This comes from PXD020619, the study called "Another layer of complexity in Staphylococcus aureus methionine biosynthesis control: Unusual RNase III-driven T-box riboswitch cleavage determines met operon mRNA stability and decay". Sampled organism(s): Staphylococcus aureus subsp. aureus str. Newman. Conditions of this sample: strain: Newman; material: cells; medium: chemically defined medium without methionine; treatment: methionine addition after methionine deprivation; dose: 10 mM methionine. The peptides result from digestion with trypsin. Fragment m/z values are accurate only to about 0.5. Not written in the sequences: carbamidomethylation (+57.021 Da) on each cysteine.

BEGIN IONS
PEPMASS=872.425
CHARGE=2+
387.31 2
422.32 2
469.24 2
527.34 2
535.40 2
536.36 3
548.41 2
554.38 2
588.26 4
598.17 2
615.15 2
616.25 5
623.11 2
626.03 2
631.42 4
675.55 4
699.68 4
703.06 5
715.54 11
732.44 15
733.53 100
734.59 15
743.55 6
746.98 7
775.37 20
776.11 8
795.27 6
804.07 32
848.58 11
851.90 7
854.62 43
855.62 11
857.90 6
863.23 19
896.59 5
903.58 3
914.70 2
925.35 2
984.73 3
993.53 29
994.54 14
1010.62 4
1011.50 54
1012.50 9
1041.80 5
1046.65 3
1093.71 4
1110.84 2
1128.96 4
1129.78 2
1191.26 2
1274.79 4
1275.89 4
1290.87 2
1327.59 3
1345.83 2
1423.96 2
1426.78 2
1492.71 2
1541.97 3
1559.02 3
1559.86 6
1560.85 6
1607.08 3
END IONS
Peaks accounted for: y(4) = 535.40, y(6) +PT = 733.53, y(7) +D = 848.58, y(8) +K(+8.01) = 984.73, y(9) +G = 1041.80, y(11) +FS = 1275.89, y(13)(2+) +GC = 746.98, y(14)(2+) +G = 775.37, y(15)(2+) +G = 804.07, b(5) = 469.24, b(6) +F = 616.25, b(9) +SGK(+8.01) = 896.59, b(10) +D = 1011.50, b(13) +PTK(+8.01) = 1345.83, b(15) +VD = 1559.86, y(6)-18 = 715.54, y(10)-18 = 1110.84, b(10)-18 = 993.53, b(13)-18 = 1327.59, b(14)-18 = 1426.78, b(15)-18 = 1541.97, a(6) = 588.26, a(8) = 732.44, parent-18(2+) = 863.23, y(6) 13C = 734.59, b(10) 13C = 1012.50, b(15) 13C = 1560.85
Candidate: HGGGCFSGK(+8.01)DPTK(+8.01)VDR(+10.01)
Probability correct: 99%
Mods: a heavy SILAC label on K9, a heavy SILAC label on K13 and a heavy SILAC label on R16 | Elemental formula: C53[13C]18H112N16[15N]8O24S | Share of listed intensity explained: 67% | Backbone bonds with an ion: 12 of 15 | Protein: S-adenosylmethionine synthase (metK, A6QHX0) | Protein positions: 271-286